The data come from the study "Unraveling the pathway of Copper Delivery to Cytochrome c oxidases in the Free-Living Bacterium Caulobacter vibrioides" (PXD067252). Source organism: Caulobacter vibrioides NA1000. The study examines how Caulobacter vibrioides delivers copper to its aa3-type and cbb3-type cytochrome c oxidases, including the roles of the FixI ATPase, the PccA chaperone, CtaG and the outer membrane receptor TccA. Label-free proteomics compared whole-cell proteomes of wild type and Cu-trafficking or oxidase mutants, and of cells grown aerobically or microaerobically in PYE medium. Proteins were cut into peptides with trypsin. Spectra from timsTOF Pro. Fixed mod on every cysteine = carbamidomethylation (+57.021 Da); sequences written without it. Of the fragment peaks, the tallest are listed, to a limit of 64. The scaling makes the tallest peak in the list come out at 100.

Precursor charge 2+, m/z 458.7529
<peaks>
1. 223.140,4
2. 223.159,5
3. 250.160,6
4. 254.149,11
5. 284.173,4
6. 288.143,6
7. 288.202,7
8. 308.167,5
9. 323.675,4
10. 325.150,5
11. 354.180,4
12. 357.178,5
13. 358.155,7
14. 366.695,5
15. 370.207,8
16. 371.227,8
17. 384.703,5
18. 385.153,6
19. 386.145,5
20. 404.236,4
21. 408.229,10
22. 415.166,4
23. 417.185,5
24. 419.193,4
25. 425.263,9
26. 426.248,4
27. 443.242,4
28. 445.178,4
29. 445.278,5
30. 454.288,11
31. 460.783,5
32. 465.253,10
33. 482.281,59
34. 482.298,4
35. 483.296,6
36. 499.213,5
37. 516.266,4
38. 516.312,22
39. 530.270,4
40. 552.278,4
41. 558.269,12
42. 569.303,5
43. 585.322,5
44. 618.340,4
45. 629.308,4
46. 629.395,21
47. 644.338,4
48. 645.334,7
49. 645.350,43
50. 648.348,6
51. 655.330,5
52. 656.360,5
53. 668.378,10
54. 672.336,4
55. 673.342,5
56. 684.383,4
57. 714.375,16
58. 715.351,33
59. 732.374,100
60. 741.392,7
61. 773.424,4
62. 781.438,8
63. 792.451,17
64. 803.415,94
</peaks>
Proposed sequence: LASYGHIR [very high, 99%]
Mods: none
Calculated mass: 915.4926 Da
Error: -1.5 ppm
Bonds covered: 6 of 7
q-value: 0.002
Taxon: Caulobacter vibrioides
Residues the ladder does not order: I7-R8
Interpreted peaks: 288.20 = y2 | 425.26 = y3 | 482.28 = y4 | 645.35 = y5 | 732.37 = y6 | 366.70 = y6 2+ | 803.42 = y7 | 629.31 = b6 | 408.23 = y3-NH3 | 465.25 = y4-NH3 | 714.38 = y6-H2O | 715.35 = y6-NH3 | 254.15 = b3-H2O